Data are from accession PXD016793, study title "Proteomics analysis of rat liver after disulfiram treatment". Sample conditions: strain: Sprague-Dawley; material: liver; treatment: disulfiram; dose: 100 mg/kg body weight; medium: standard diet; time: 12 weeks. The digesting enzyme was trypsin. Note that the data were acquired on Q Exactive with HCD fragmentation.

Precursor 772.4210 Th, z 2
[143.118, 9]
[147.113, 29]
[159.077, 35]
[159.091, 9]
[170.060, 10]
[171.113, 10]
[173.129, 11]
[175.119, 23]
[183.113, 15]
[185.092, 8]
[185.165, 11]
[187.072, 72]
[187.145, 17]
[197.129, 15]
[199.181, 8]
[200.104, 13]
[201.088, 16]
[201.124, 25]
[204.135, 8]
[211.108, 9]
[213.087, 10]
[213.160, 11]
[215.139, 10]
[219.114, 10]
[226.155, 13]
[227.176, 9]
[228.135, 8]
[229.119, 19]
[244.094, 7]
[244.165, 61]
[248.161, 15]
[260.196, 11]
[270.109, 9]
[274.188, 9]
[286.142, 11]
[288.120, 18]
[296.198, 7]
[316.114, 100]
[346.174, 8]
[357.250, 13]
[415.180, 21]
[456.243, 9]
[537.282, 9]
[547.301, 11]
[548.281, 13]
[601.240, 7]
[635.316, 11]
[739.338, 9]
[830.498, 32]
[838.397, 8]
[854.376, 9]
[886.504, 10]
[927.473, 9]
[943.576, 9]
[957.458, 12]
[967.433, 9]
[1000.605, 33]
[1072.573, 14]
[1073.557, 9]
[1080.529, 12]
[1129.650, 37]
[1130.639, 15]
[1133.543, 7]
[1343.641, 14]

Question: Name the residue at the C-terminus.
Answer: It is lysine (K).

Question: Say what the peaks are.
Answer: 316.11 is b3, 187.07 is b2, 244.17 is y2, 1129.65 is y11, 159.08 is a2, 1000.61 is y10, 830.50 is y8, 147.11 is y1, 201.12 is int. LS, 415.18 is b4, 229.12 is int. EV, 288.12 is a3, 187.15 is int. TL-28, 201.09 is int. AE, 197.13 is int. TL-18, 183.11 is int. LS-18, 226.16 is y2-18, 357.25 is y3, 286.14 is int. VEG, 173.13 is int. LS-28, 215.14 is int. TL, 171.11 is int. GL, 211.11 is int. EV-18, 143.12 is int. GL-28, 227.18 is int. LL, 943.58 is y9, 199.18 is int. LL-28, 601.24 is b6

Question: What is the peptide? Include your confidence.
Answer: DAEVEGLSATTLLPK
Est. probability: 0.90
Alternatives: -

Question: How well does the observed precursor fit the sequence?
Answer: A theoretical m/z of 772.4143 puts the error at +8.6 ppm.